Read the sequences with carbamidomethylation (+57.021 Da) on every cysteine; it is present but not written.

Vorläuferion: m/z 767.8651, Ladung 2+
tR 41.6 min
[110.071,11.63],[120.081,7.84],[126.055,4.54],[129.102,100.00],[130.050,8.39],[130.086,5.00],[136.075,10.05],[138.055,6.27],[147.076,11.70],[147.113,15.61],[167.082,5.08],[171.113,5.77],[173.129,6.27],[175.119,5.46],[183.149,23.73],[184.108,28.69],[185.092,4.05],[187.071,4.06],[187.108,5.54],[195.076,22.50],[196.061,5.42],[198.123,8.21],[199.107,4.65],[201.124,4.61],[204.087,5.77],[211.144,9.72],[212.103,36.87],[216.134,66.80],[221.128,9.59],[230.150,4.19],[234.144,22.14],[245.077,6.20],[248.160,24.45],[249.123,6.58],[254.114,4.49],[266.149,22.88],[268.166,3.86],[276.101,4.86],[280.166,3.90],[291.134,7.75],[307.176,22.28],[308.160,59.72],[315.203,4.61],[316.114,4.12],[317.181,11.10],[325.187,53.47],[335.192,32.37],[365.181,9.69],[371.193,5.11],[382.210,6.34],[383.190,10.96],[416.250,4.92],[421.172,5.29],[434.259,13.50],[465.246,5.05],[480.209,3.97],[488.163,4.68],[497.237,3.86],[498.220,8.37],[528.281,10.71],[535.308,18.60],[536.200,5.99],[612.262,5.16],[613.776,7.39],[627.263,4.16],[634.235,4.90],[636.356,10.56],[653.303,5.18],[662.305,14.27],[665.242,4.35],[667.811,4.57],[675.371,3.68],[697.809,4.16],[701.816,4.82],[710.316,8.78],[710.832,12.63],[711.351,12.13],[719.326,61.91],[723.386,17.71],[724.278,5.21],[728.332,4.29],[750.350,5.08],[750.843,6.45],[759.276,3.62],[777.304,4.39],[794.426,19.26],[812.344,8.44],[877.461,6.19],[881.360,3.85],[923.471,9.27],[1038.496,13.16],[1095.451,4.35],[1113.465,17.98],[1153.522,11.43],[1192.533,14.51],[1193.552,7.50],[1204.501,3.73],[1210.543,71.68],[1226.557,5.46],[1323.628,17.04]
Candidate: NPLGDDEASTTVSKT
Estimated confidence: 99%
Modifications: none
Formula: C62H103N17O28
Matched intensity: 57%
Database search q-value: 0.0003
Organism: Bos taurus
Residues the ladder does not order: N1-P2, K14-T15
What each peak is: y2 at 248.160 | y3 at 335.192 | y4 at 434.259 | y5 at 535.308 | y6 at 636.356 | y7 at 723.386 | y8 at 794.426 | y9 at 923.471 | y10 at 1038.496 | y11 at 1153.522 | y12 at 1210.543 | y13 at 1323.628 | b2 at 212.103 | b3 at 325.187 | b4 at 382.210 | b5 at 497.237 | b6 at 612.262 | b8 at 812.344 | y2-H2O at 230.150 | y3-H2O at 317.181 | y4-H2O at 416.250 | y12-H2O at 1192.533 | b2-NH3 at 195.076 | b3-H2O at 307.176 | b3-NH3 at 308.160 | b4-NH3 at 365.181 | b5-NH3 at 480.209 | b7-NH3 at 724.278 | b9-H2O at 881.360 | a2 at 184.108 | internal-LG at 171.113 | internal-TV-CO at 173.129 | internal-PL-CO at 183.149 | internal-VS at 187.108 | internal-SK-H2O at 198.123 | internal-TV at 201.124 | internal-PL at 211.144 | internal-SK at 216.134 | internal-DE at 245.077 | internal-PLG at 268.166 | internal-VSK at 315.203 | internal-DEA at 316.114 | internal-PLGD at 383.190 | internal-PLGDD at 498.220 | internal-PLGDDE at 627.263

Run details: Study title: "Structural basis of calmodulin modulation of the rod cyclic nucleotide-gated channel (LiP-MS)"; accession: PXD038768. Material from Bos taurus was analysed. Sample details: material: rod outer segment membranes. Enzymatic digestion was performed using trypsin. Instrument and fragmentation method: Orbitrap Exploris 480, HCD.